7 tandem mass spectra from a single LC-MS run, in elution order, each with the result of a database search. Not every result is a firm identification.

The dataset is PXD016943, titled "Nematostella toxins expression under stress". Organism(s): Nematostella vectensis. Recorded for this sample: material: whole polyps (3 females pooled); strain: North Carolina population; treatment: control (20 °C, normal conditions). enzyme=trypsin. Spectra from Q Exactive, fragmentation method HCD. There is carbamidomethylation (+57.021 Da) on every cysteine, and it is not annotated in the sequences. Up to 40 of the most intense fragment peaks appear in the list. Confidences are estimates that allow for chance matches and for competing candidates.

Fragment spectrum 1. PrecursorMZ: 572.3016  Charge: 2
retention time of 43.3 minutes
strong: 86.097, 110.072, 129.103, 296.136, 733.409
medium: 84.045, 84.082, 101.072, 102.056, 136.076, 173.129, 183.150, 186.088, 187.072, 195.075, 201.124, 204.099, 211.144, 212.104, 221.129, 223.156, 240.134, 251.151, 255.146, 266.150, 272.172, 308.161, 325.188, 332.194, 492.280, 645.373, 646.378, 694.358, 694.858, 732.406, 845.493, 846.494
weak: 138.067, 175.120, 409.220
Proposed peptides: not identified

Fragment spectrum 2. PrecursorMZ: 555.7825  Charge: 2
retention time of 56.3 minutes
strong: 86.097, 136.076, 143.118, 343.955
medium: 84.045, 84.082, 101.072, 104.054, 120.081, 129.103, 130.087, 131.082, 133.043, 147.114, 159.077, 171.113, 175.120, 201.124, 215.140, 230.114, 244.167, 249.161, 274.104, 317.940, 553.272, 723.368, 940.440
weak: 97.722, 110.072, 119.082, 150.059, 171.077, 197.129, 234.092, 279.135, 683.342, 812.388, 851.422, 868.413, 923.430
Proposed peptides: {"AVQEYEIMK": "80%", "none of these": "20%"}
Identified fragments: imm. E-H2O (84.045), imm. K-NH3 (84.082), imm. L/I (86.097), imm. Q (101.072), imm. M (104.054), y_1-H2O (129.103), y_1-NH3 (130.087), imm. Y (136.076), a_2 (143.118), y_1 (147.114), b_2 (171.113), y_5 (683.342), y_6 (812.388), y_7-NH3 (923.430), y_7 (940.440)

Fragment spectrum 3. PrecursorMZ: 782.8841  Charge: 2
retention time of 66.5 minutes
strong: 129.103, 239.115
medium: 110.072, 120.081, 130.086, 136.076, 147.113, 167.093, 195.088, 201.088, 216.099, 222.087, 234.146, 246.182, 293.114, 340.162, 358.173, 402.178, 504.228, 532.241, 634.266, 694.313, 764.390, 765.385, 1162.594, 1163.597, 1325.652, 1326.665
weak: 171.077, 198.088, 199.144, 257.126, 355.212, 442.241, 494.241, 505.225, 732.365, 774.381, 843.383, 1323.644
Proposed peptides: {"THYGDLTDSTN[+0.9840]LVK": "60%", "none of these": "40%"}
Identified fragments: imm. H (110.072), y_1-H2O (129.103), y_1-NH3 (130.086), imm. Y (136.076), y_1 (147.113), b_2 (239.115), y_2 (246.182), b_3 (402.178), y_13^2+ (732.365), precursor-NH3^2+ (774.381), y_11 (1163.597), y_12 (1326.665)

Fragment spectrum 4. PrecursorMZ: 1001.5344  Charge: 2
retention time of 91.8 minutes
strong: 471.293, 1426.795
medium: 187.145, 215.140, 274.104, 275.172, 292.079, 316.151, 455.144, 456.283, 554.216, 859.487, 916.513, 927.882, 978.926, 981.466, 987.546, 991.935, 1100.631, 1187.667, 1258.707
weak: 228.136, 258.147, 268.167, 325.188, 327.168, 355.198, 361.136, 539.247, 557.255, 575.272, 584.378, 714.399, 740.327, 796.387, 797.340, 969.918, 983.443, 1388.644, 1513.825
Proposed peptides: {"TLSADSPAASLAGSSTLPVGAK selected as M+1": "99%"}
Identified fragments: a_2 (187.145), b_2 (215.140), internal-VGA (228.136), y_3-NH3 (258.147), internal-SAD (274.104), y_3 (275.172), internal-PVGA (325.188), internal-SPAA (327.168), b_4-H2O (355.198), internal-SADS (361.136), y_5 (471.293), b_6-H2O (557.255), b_6 (575.272), y_6 (584.378), b_9-H2O (796.387), y_9 (859.487), y_10 (916.513), y_11 (987.546), y_12 (1100.631), y_13 (1187.667), y_14 (1258.707), y_16 (1426.795), y_17 (1513.825)

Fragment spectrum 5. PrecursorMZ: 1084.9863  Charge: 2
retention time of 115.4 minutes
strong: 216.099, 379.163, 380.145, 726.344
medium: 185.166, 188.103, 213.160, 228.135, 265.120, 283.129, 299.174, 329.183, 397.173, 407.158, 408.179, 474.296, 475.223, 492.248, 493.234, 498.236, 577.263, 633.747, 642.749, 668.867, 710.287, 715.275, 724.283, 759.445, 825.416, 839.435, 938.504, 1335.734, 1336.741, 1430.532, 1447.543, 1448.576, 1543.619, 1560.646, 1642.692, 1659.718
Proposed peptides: {"QDYGHFYNGDSYIVLNTY": "90%"}
Identified fragments: internal-IV-CO (185.166), internal-IV (213.160), a_2 (216.099), internal-LN (228.135), y_2-H2O (265.120), y_2 (283.129), internal-LNT (329.183), a_3 (379.163), y_3-NH3 (380.145), y_3 (397.173), b_3 (407.158), y_4-H2O (492.248), y_4-NH3 (493.234), b_11-H2O^2+ (633.747), b_11^2+ (642.749), b_12-H2O^2+ (715.275), b_12^2+ (724.283), b_12-NH3 (1430.532), b_12 (1447.543), b_13-NH3 (1543.619), b_13 (1560.646), b_14-NH3 (1642.692), b_14 (1659.718)

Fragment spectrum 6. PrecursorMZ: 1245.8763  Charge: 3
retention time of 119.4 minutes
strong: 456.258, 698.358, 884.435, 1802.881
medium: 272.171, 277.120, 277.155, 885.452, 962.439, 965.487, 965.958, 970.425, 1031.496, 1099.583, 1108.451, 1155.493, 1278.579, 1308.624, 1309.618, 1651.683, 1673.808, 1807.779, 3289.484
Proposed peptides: {"KLTCGECIQTSPECGWCEDLNYFWGGQPSPR selected as M+3": "70%", "KLTCGECIQTSPECGWCEDLN[+0.9840]YFWGGQPSPR selected as M+2": "15%", "none of these": "15%"}
Either deamidation, or the instrument picked a heavier isotope.
Identified fragments (best match): y_2 (272.171), y_4 (456.258), y_7 (698.358), y_8 (884.435), b_8 (962.439), y_9 (1031.496), b_11 (1278.579), y_11 (1308.624), y_11 13C (1309.618), y_15-H2O (1807.779)

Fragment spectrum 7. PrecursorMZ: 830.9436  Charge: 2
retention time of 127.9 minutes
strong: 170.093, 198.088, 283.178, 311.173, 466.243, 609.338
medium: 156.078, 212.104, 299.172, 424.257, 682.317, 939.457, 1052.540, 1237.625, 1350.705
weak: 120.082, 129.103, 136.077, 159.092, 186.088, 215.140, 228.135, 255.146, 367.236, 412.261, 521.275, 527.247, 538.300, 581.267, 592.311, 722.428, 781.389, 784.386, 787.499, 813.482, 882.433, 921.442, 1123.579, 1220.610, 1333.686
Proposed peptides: {"ISGFSVYQGLAYTRV": "25%", "none of these": "75%"}
Identified fragments: imm. F (120.082), imm. Y (136.077), internal-QGL (299.172), y_4-NH3 (521.275), y_4 (538.300), y_5-NH3 (592.311), y_5 (609.338), y_6 (722.428), b_8 (882.433), b_9-H2O (921.442), b_9 (939.457), b_10 (1052.540), b_11 (1123.579)